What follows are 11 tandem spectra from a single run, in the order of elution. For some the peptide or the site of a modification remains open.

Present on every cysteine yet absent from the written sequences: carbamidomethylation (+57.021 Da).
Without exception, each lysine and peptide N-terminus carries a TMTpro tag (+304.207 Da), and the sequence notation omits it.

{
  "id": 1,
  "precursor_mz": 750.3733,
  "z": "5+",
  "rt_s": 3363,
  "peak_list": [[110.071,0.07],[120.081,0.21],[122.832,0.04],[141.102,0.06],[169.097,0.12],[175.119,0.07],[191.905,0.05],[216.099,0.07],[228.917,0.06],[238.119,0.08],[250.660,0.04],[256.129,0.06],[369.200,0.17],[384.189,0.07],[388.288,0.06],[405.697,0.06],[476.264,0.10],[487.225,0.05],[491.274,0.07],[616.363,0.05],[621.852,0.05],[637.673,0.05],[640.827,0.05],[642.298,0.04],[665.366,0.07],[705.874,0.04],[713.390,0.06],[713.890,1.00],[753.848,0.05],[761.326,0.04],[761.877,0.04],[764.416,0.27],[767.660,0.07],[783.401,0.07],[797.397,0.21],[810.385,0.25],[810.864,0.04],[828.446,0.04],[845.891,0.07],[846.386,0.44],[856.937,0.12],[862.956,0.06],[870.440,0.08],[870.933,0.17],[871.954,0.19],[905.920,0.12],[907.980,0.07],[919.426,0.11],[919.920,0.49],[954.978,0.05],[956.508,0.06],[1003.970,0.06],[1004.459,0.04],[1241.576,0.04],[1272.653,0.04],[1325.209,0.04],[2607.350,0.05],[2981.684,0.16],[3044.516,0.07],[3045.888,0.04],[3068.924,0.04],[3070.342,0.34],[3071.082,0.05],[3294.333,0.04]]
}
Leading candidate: S[Phospho]LEPSENVHGAGGAFPASQTPSKPASADGHR (0.65) / SLEPS[Phospho]ENVHGAGGAFPASQTPSKPASADGHR (0.20)
The doubt is over which residue is modified.
Peak labels (top candidate):
110.071,imm H
120.081,imm F
141.102,int PA-28
169.097,int PA
175.119,y1
216.099,int SQ
238.119,int PAS-18
256.129,int PAS
369.200,y3
384.189,int PASQ
405.697,y8^2+
476.264,y11^3+
616.363,b3-98
621.852,y9^2+
637.673,y16^3+
642.298,y6
665.366,y10^2+
713.890,y11^2+
764.416,y12^2+
810.385,y8
828.446,y13^2+
845.891,b14^2+
862.956,y14-18^2+
870.440,b15-98^2+
871.954,y14^2+
919.426,b15^2+
2607.350,y24

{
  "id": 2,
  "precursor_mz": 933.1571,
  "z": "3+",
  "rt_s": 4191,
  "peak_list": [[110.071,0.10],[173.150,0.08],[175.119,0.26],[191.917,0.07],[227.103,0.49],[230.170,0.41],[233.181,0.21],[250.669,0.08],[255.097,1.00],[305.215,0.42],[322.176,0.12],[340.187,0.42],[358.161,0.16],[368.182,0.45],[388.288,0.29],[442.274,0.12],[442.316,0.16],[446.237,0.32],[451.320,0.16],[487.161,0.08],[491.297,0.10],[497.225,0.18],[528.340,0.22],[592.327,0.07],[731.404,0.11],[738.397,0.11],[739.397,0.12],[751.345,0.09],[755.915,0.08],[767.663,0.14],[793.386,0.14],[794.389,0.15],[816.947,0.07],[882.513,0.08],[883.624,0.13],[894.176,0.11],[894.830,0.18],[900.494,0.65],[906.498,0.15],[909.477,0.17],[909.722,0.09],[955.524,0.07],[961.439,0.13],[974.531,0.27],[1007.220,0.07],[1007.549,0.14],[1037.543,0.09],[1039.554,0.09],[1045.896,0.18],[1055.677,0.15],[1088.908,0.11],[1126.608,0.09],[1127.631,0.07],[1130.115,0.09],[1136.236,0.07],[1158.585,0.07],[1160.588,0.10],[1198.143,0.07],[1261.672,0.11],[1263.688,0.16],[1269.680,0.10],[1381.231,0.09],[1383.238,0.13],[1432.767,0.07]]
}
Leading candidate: HGGGGIVANLSEQS[Phospho]LKDGVDR (0.65) / HGGGGIVANLS[Phospho]EQSLKDGVDR (0.25)
The doubt is over which residue is modified.
Peak labels (top candidate):
110.071,imm H
175.119,y1
305.215,cleaved tag
442.274,b1
446.237,y4
816.947,y12-98^2+
882.513,b7
900.494,parent-98^3+
909.477,y14-98^2+
1127.631,b17-98^2+
1432.767,y10-98

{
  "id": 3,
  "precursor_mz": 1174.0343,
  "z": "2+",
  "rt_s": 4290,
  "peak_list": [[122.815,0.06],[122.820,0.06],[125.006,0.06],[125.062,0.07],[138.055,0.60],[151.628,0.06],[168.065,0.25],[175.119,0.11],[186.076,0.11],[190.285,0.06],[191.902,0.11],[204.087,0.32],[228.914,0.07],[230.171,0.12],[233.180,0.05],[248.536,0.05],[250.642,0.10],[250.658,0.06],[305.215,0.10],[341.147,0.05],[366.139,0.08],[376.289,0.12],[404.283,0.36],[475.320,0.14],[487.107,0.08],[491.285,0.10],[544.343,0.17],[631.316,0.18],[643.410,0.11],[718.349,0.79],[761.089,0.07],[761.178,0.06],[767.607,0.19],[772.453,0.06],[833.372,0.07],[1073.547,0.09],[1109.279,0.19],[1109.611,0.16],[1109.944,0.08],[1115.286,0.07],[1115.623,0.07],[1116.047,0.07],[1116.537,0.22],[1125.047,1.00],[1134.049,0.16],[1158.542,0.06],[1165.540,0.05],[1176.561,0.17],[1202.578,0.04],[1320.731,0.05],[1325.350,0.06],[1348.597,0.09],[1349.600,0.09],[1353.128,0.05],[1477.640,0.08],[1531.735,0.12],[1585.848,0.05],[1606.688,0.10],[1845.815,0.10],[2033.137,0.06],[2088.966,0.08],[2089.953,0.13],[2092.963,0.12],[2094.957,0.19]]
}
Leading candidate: VAS[Phospho]VEEGDETLDSPGSQSR (0.99)
Peak labels:
175.119,y1
305.215,cleaved tag
376.289,a1
404.283,b1
475.320,b2
544.343,b3-98
631.316,y6
643.410,b4-98
718.349,y7
772.453,b5-98
833.372,y8
1073.547,b8-98
1125.047,parent-98^2+
1158.542,y11-18
1202.578,b9-98
1348.597,y13
1349.600,y13 M+1
1477.640,y14
1531.735,b12-98
1606.688,y15
1845.815,y18-98

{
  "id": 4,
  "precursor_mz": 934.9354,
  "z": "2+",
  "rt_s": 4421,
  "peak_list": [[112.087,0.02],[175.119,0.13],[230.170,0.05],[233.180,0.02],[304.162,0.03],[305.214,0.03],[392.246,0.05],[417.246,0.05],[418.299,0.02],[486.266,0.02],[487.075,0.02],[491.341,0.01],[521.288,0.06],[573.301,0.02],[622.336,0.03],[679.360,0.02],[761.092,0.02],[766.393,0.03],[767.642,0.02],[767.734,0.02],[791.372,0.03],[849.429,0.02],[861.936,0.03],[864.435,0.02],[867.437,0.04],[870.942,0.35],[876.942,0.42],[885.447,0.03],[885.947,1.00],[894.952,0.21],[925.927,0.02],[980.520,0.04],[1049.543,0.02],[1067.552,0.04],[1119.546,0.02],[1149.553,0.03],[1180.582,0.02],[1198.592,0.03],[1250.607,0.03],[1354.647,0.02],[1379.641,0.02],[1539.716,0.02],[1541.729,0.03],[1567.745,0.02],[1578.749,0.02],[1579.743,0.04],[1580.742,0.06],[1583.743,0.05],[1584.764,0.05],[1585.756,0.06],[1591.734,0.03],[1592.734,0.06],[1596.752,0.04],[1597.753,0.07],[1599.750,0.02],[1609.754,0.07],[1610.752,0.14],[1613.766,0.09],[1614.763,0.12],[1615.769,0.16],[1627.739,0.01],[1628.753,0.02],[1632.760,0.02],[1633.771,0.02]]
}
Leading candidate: SETGSTISMSS[Phospho]LER (0.90) / SETGSTISMS[Phospho]SLER (0.10)
The doubt is over which residue is modified.
Peak labels (top candidate):
112.087,imm R-17
175.119,y1
304.162,y2
305.214,cleaved tag
392.246,b1
417.246,y3
486.266,y4-98
521.288,b2
573.301,y5-98
622.336,b3
679.360,b4
766.393,b5
791.372,y7-98
849.429,b6-18
867.437,b6
885.947,parent-98^2+
925.927,parent-18^2+
980.520,b7
1049.543,b8-18
1067.552,b8
1149.553,y11-98
1180.582,b9-18
1198.592,b9
1250.607,y12-98
1354.647,b11-98
1379.641,y13-98

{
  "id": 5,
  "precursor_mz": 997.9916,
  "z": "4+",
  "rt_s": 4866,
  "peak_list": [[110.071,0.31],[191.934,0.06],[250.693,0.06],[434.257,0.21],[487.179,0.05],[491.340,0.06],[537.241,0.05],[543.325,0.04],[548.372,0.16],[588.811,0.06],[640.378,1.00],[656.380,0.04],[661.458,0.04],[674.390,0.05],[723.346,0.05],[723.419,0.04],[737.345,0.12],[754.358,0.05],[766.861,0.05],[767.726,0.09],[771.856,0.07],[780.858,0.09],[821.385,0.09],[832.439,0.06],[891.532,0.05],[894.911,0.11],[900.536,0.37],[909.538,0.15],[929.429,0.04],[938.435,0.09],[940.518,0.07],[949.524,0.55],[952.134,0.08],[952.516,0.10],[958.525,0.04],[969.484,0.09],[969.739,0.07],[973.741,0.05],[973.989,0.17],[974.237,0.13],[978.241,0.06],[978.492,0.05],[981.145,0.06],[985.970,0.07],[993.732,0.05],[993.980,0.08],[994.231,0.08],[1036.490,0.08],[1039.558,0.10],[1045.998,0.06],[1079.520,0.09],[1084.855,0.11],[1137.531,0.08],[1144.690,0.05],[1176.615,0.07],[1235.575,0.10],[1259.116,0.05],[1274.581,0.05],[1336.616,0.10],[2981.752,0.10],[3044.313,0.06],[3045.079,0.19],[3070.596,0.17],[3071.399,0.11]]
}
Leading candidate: QPTAEGSGSDTHSVESLTAQNLSLHSGTAT[Phospho]PPLTGR (0.60)
Peak labels:
110.071,imm H
543.325,y5
588.811,y12-98^2+
640.378,y6
723.419,y7-98
771.856,b13-17^2+
821.385,y7
929.429,b16-17^2+
952.516,y10-98
985.970,b17-17^2+
993.732,parent-17^4+
993.980,parent-17^4+ M+1
994.231,parent-17^4+ M+2
1036.490,b18-17^2+
1039.558,y11-98
1137.531,y11
1176.615,y12-98
1259.116,y24^2+
1274.581,y12

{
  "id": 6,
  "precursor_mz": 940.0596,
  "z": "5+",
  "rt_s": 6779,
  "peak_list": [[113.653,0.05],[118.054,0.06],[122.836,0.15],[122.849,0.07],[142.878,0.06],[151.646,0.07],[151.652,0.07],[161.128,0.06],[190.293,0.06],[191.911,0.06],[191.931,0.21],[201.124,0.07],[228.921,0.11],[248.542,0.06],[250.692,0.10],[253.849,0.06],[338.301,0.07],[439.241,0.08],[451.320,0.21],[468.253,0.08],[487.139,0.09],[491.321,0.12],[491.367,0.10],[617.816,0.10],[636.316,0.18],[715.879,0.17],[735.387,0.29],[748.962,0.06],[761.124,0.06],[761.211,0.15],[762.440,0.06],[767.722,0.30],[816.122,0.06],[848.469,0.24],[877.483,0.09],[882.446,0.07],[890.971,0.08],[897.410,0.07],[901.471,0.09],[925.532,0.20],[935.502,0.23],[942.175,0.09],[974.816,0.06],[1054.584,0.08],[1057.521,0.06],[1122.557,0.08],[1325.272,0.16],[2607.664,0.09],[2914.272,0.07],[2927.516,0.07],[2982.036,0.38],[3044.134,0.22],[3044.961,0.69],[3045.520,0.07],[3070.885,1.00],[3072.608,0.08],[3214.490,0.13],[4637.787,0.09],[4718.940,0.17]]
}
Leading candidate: DSEVLSPMADES[Phospho]LAVSHKDSLEAS[Phospho]PVLEDNSSHK (0.15) / DSEVLSPMADESLAVS[Phospho]HKDSLEAS[Phospho]PVLEDNSSHK (0.10) / DSEVLSPMADESLAVSHKDS[Phospho]LEAS[Phospho]PVLEDNSSHK (0.10) / DSEVLSPMADES[Phospho]LAVS[Phospho]HKDSLEASPVLEDNSSHK (0.05)
The doubt is over which residue is modified.
Peak labels (top candidate):
451.320,y1
636.316,b3
735.387,b4
762.440,y4
848.469,b5
935.502,b6

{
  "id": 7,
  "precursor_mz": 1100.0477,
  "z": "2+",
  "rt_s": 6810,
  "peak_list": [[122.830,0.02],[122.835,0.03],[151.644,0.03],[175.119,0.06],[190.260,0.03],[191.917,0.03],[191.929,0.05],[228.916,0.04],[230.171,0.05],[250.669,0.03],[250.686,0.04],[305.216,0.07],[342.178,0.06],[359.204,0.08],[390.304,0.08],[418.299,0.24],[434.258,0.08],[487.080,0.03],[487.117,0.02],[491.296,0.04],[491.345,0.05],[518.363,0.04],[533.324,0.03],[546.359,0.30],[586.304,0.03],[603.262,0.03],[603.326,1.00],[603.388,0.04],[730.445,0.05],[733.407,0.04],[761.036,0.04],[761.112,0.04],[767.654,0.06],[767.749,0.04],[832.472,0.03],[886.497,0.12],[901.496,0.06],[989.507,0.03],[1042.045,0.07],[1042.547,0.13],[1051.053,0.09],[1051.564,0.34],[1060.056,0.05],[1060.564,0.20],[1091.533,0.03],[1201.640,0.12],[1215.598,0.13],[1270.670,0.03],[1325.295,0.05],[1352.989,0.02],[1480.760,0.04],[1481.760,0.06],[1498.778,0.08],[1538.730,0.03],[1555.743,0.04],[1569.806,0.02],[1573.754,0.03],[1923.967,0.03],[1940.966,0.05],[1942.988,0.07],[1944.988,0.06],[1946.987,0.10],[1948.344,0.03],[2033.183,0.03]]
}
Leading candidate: LQPSSS[Phospho]PETGLDPFPSR (0.75) / LQPSS[Phospho]SPETGLDPFPSR (0.10)
The doubt is over which residue is modified.
Peak labels (top candidate):
175.119,y1
305.216,cleaved tag
342.178,y3-17
359.204,y3
390.304,a1
418.299,b1
518.363,a2
546.359,b2
586.304,y5-17
603.326,y5
730.445,b4
886.497,b6-98
989.507,y9
1051.053,parent-98^2+
1091.533,parent-17^2+
1215.598,y11
1270.670,b10-98
1498.778,b12-98
1555.743,y15-98

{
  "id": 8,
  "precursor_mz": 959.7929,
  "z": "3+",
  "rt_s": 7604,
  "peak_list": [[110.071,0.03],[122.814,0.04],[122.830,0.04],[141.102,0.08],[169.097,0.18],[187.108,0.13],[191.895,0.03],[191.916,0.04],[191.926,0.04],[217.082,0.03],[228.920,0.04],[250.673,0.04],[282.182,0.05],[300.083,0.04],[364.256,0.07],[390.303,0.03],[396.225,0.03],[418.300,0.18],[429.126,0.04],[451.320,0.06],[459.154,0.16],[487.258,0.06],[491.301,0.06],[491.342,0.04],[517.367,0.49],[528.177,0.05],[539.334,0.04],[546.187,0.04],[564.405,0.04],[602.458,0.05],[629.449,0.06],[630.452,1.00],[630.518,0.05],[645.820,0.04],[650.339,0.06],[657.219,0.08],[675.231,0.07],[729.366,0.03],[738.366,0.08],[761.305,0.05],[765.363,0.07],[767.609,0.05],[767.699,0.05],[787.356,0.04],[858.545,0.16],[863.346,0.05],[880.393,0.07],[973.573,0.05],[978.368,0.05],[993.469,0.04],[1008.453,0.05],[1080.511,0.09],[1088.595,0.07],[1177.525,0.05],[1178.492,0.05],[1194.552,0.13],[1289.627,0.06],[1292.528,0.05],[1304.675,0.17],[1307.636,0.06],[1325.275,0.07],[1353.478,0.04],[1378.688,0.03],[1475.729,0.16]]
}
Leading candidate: LVLPMDDSEPALNSLDDTRHS[Phospho]PA (0.90) / LVLPMDDSEPALNSLDDT[Phospho]RHSPA (0.05)
The doubt is over which residue is modified.
Peak labels (top candidate):
110.071,imm H
169.097,y2-18
187.108,y2
217.082,int SE
282.182,int PAL
390.303,a1
396.225,int PALN
418.300,b1
459.154,int PMDD
517.367,b2
546.187,int PMDDS
602.458,a3
630.452,b3
650.339,y6-98
675.231,int PMDDSE
738.366,y14-98^2+
765.363,y7-98
787.356,y14^2+
858.545,b5
863.346,y7
880.393,y8-98
973.573,b6
978.368,y8
993.469,y9-98
1080.511,y10-98
1088.595,b7
1178.492,y10
1194.552,y11-98
1292.528,y11
1304.675,b9
1307.636,y12-98
1475.729,y14-98

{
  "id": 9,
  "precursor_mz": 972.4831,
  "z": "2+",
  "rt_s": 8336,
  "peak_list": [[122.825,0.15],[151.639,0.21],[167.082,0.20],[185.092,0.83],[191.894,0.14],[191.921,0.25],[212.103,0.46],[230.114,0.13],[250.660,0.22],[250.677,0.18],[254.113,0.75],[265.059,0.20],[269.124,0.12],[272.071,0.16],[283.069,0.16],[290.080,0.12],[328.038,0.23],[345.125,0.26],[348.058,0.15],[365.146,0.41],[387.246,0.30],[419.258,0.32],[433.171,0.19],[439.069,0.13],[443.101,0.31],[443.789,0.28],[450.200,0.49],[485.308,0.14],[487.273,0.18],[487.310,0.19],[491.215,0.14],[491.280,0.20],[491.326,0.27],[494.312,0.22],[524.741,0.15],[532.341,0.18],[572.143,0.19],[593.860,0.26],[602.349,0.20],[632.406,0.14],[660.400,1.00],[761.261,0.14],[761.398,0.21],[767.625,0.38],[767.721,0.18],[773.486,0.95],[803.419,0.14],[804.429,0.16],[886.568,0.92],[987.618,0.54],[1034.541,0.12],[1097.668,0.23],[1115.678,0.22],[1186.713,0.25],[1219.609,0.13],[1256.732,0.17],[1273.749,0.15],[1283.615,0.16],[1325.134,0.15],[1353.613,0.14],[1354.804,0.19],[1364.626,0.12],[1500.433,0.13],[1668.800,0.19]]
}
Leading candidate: NLQLLTQASVECS[Phospho]P (0.99)
Peak labels:
185.092,y2-98
212.103,int TQ-18
230.114,int TQ
265.059,y2-18
272.071,int EC-18
283.069,y2
290.080,int EC
328.038,int CS[Phospho]
345.125,y3-98
419.258,b1
443.101,y3
532.341,b2
572.143,y4
632.406,a3
660.400,b3
773.486,b4
886.568,b5
987.618,b6
1097.668,b7-18
1115.678,b7
1186.713,b8
1273.749,b9
1354.804,b10-18

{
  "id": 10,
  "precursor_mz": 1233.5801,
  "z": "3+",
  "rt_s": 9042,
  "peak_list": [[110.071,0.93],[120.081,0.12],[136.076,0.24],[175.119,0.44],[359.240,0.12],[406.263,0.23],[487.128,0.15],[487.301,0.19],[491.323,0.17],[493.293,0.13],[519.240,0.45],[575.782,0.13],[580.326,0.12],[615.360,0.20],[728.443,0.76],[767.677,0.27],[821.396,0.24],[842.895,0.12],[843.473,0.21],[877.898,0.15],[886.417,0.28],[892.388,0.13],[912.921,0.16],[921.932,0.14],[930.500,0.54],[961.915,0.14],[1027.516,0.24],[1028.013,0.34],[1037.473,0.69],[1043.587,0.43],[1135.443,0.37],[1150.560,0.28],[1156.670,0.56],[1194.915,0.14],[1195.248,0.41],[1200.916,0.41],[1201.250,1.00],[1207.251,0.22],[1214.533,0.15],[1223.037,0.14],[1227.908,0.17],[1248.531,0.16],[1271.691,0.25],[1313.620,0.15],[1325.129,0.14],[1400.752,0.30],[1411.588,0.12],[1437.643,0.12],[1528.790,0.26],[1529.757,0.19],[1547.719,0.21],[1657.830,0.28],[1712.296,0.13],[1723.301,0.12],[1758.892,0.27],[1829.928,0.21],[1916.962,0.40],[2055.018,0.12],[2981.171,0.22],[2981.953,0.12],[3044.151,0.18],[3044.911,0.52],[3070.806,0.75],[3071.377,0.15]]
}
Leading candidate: TSSGS[Phospho]DTDIYSFHSATEQEDLLSDIQQAIR (0.85) / TSSGSDT[Phospho]DIYSFHSATEQEDLLSDIQQAIR (0.05)
The doubt is over which residue is modified.
Peak labels (top candidate):
110.071,imm H
120.081,imm F
136.076,imm Y
175.119,y1
359.240,y3
406.263,b1
487.301,y4
493.293,b2
580.326,b3
615.360,y5
728.443,y6
821.396,b6-98
842.895,b13-98^2+
843.473,y7
886.417,b14-98^2+
921.932,b15-98^2+
930.500,y8
961.915,b15-18^2+
1027.516,y18^2+
1028.013,y18^2+ M+1
1037.473,b8-98
1043.587,y9
1135.443,b8
1150.560,b9-98
1156.670,y10
1200.916,parent-98^3+
1201.250,parent-98^3+ M+1
1214.533,b19^2+
1223.037,b20-98^2+
1227.908,parent-17^3+
1248.531,b9
1271.691,y11
1313.620,b10-98
1400.752,y12
1411.588,b10
1528.790,y13
1547.719,b12-98
1657.830,y14
1758.892,y15
1829.928,y16
1916.962,y17

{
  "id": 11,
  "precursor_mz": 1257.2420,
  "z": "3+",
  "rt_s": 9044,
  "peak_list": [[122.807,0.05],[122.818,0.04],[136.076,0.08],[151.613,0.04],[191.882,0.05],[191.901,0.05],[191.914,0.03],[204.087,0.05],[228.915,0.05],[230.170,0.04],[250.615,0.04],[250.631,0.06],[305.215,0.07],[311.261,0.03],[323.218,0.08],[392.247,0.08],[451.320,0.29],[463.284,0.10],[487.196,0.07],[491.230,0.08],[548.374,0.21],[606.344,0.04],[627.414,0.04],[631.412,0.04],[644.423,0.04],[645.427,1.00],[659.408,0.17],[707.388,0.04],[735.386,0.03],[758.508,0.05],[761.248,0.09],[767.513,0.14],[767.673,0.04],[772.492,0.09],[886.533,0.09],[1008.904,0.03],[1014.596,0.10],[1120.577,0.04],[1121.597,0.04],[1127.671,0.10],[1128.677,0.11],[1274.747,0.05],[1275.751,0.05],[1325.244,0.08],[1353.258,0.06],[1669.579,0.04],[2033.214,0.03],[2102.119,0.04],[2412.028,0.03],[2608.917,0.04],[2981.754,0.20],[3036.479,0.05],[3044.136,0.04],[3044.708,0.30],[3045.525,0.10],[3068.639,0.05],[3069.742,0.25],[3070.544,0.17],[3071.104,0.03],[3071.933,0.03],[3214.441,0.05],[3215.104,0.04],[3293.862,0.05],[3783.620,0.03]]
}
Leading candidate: SAPVLNQIFEEGES[Phospho]DDEFDM[Oxidation]DENLPPK (0.90)
Peak labels:
305.215,cleaved tag
323.218,y3^2+
392.247,b1
451.320,y1
463.284,b2
548.374,y2
627.414,y3-18
631.412,a4
645.427,y3
659.408,b4
758.508,y4
772.492,b5
886.533,b6
1014.596,b7
1127.671,b8
1128.677,b8 M+1
1274.747,b9
1275.751,b9 M+1

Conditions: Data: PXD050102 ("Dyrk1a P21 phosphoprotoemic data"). The biological source of the sample is Mus musculus. The study characterises knock-in mice carrying a human autism-linked Dyrk1a frameshift mutation (I48K) and tests whether early chronic lithium treatment rescues their phenotypes. Whole-brain phospho-proteomes were compared between wild-type and mutant mice, vehicle- or lithium-treated, at postnatal day 21. Only two fraction runs are deposited, so each run likely holds several conditions. Recorded for this sample: material: whole brain; time: postnatal day 21; extract: phosphopeptide immunoaffinity enrichment. Digestion was done with trypsin. Instrument: Orbitrap Fusion; fragmentation: HCD.